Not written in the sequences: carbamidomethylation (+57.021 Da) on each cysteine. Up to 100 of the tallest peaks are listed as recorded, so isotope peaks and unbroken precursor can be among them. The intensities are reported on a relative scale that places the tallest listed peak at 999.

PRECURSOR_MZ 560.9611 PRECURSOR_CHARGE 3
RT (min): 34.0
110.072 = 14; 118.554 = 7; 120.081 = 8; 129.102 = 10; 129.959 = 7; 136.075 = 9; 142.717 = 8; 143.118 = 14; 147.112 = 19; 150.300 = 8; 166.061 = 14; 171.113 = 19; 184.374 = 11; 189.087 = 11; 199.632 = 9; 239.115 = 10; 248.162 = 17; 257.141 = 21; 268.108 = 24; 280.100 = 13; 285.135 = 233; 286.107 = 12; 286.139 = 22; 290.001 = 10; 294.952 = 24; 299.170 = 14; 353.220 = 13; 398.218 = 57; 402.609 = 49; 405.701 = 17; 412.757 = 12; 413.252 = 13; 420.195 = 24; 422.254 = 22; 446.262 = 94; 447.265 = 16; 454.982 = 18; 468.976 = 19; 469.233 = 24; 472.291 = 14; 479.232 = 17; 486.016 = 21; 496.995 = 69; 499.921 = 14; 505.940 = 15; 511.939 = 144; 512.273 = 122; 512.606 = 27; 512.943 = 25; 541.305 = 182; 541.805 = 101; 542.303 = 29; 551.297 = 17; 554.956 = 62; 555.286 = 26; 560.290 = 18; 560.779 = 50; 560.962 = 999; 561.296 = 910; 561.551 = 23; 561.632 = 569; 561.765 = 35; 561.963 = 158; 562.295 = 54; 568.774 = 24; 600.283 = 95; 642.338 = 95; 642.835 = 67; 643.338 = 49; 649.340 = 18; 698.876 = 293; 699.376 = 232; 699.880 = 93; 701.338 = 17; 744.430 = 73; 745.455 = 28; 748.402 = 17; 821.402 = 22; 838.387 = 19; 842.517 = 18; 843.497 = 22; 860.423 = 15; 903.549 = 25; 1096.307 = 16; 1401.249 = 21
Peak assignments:
147.112	y1
248.162	y2
446.262	y4
744.430	y7
843.497	y8
422.254	y8(2+)
541.305	y10(2+)
642.338	y12(2+)
698.876	y13(2+)
511.939	y14(3+)
285.135	b2
398.218	b3
600.283	b5
701.338	b6
838.387	b7
469.233	b8(2+)
568.774	b10(2+)
129.102	y1-18
413.252	y8-18(2+)
257.141	a2
554.956	prec-18(3+)
560.962	prec(3+)
143.118	AV-28 internal
171.113	AV internal
239.115	TH internal
299.170	VQA internal
110.072	imm(H)
120.081	imm(F)
286.139	b2+i
447.265	y4+i
512.273	y14(3+)+i
512.606	y14(3+)+2i
512.943	y14(3+)+3i
541.805	y10(2+)+i
542.303	y10(2+)+2i
555.286	prec-18(3+)+i
561.296	prec(3+)+i
561.632	prec(3+)+2i
561.963	prec(3+)+3i
642.835	y12(2+)+i
643.338	y12(2+)+2i
699.376	y13(2+)+i
699.880	y13(2+)+2i
Best hit: FHISDTHVQAVPTTK (prob. 99%)
Monoisotopic mass: 1679.8631 Da; Share of listed intensity explained: 86%; Protein match: Ubiquitin carboxyl-terminal hydrolase 16 (USP16, Q9Y5T5); Taxon: Homo sapiens; Observed mass: 1679.861 Da; Order taken from the database: S4-D5, Q9-A10, P12-T13

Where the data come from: Origin (species): Homo sapiens. Precursors were fragmented using HCD.